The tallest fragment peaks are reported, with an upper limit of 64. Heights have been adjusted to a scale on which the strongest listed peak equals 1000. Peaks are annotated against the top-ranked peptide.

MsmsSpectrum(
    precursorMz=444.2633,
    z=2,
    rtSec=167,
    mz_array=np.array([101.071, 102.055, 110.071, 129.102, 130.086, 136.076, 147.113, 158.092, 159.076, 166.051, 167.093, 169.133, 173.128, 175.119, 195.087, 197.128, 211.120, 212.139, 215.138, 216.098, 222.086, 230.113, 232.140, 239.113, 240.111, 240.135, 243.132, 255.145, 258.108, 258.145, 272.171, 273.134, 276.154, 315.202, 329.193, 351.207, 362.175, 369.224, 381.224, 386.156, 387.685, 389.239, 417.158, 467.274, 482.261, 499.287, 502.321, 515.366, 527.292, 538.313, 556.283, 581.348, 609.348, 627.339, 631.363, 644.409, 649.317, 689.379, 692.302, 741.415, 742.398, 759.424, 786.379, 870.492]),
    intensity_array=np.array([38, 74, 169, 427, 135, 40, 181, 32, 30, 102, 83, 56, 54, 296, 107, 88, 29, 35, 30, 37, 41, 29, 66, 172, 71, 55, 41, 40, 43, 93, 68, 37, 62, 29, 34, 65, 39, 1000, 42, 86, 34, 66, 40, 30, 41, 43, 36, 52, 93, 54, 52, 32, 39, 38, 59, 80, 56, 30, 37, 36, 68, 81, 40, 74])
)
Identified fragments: 147.113 (y(1)) | 276.154 (y(2)) | 389.239 (y(3)) | 502.321 (y(4)) | 631.363 (y(5)) | 759.424 (y(6)) | 499.287 (b(4)) | 741.415 (b(6)) | 129.102 (y(1)-H2O) | 130.086 (y(1)-NH3) | 258.145 (y(2)-H2O) | 742.398 (y(6)-NH3) | 240.135 (b(2)-NH3) | 482.261 (b(4)-NH3) | 101.071 (Imm-Q) | 102.055 (Imm-E)
Best hit: KQEILEK - 0.80 or KQLELEK - 0.10 or KQEIIEK - 0.05
Measured neutral mass: 886.512 Da

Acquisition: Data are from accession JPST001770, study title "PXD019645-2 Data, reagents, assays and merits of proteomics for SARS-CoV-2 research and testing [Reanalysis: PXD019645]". For digestion, trypsin was used. The instrument in this experiment was Orbitrap Fusion Lumos.